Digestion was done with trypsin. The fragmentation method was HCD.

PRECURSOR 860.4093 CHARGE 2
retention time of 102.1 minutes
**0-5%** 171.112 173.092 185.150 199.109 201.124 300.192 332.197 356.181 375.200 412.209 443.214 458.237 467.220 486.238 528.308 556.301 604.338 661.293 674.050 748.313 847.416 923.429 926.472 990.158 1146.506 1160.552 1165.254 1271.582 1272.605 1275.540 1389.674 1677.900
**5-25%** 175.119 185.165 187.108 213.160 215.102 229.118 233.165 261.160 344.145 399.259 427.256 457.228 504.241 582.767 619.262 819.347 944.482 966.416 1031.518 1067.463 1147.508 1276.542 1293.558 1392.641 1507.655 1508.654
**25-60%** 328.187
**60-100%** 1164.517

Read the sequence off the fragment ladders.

The neutral mass calculated from the precursor m/z 860.4093 and charge 2+ is 1718.804 Da.

y ions read from the C-terminal end; the starting point is water plus a proton (19.018):
y1 175.119: +156.101 = R
y3 375.200: +200.081 = maybe A + E; order not shown
y4 504.241: +129.041 = E
y5 619.262: +115.021 = D
y6 748.313: +129.051 = E
y7 819.347: +71.034 = A
y8 966.416: +147.069 = F
y9 1067.463: +101.047 = T
y10 1164.517: +97.054 = P
y11 1293.558: +129.041 = E
y12 1392.641: +99.083 = V
y13 1507.655: +115.014 = D
What remains between the final y ion and the whole peptide (MH+)? 212.16 = maybe L/I + V; order not shown

The b series goes from the N-terminus, and its starting value is a proton (1.007):
b2 213.160: +212.153 = maybe L/I + V; order not shown
b3 328.187: +115.027 = D
b4 427.256: +99.069 = V
b5 556.301: +129.045 = E

That gives <gap 212.153>DVEPTFAEDE<gap 200.081>R; these steps do not settle the rest.

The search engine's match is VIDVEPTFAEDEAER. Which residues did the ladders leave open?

212.153 = VI (calculated 212.152)
200.081 = AE (calculated 200.080)
Whole peptide: calculated 1718.800 Da, measured 1718.804.

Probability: 0.99
Annotation: {"171.112": "PT-CO internal", "175.119": "y1", "185.165": "a2", "187.108": "DV-CO internal", "199.109": "PT internal", "201.124": "ID-CO internal", "213.160": "b2", "215.102": "DV internal", "229.118": "ID internal", "300.192": "a3", "328.187": "b3", "344.145": "DVE internal", "375.200": "y3", "399.259": "a4", "427.256": "b4", "457.228": "IDVE internal", "504.241": "y4", "556.301": "b5", "582.767": "y10++", "619.262": "y5", "748.313": "y6", "819.347": "y7", "966.416": "y8", "1067.463": "y9", "1146.506": "y10-H2O", "1147.508": "y10-H2O isotope", "1164.517": "y10", "1275.540": "y11-H2O", "1276.542": "y11-NH3", "1293.558": "y11", "1392.641": "y12", "1507.655": "y13", "1508.654": "y13 isotope"}